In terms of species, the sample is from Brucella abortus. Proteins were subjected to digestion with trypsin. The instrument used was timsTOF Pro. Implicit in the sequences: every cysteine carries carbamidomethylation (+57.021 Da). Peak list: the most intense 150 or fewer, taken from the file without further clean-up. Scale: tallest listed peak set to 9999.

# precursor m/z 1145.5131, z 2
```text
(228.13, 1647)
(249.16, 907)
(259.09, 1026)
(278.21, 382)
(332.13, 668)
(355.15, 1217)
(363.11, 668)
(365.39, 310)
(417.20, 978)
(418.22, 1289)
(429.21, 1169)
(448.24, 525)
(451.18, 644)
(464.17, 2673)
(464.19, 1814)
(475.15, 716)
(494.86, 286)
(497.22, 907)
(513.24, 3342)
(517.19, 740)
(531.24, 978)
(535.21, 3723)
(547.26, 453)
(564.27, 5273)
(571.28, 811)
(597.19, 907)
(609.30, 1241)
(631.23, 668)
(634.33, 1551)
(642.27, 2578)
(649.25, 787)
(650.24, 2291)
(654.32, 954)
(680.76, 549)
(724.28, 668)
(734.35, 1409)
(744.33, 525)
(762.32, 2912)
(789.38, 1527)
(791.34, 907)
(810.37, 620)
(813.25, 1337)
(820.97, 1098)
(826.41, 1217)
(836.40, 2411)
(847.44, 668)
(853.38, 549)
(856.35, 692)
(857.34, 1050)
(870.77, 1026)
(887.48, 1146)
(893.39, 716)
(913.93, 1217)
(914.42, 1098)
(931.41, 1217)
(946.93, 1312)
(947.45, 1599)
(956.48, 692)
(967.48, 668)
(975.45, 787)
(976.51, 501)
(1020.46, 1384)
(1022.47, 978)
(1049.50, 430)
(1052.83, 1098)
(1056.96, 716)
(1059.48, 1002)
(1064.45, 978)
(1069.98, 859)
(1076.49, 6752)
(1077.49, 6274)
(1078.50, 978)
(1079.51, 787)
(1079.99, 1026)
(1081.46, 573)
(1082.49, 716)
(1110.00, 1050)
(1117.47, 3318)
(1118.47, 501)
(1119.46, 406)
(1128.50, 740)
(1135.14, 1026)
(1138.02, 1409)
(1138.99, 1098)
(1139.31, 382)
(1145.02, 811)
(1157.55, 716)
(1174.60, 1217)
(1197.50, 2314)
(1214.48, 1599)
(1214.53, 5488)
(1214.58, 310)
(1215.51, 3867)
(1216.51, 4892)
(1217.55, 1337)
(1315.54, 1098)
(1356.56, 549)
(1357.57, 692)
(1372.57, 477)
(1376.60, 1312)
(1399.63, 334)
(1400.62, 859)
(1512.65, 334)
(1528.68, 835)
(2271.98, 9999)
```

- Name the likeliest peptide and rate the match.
  YLSAEPEQGTPPEELNATNDD [fairly high]

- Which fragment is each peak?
  * 249.16 = a2
* 363.11 = y3
* 464.17 = y4
* 517.19 = y5-H2O
* 535.21 = y5
* 564.27 = b5
* 631.23 = y6-H2O
* 649.25 = y6
* 744.33 = y7-H2O
* 762.32 = y7
* 947.45 = a9
* 975.45 = b9
* 1059.48 = b10-NH3
* 1076.49 = b10
* 1077.49 = b10 M+1
* 1078.50 = b10 M+2
* 1079.51 = b10 M+3
* 1117.47 = y10
* 1118.47 = y10 M+1
* 1197.50 = y11-NH3
* 1214.53 = y11
* 1372.57 = y13
* 1399.63 = b13
* 1528.68 = b14

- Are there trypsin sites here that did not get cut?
  It has none.

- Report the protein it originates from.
  Uncharacterized protein (BruAb1_0064, Q57FV2), residues 43 to 63.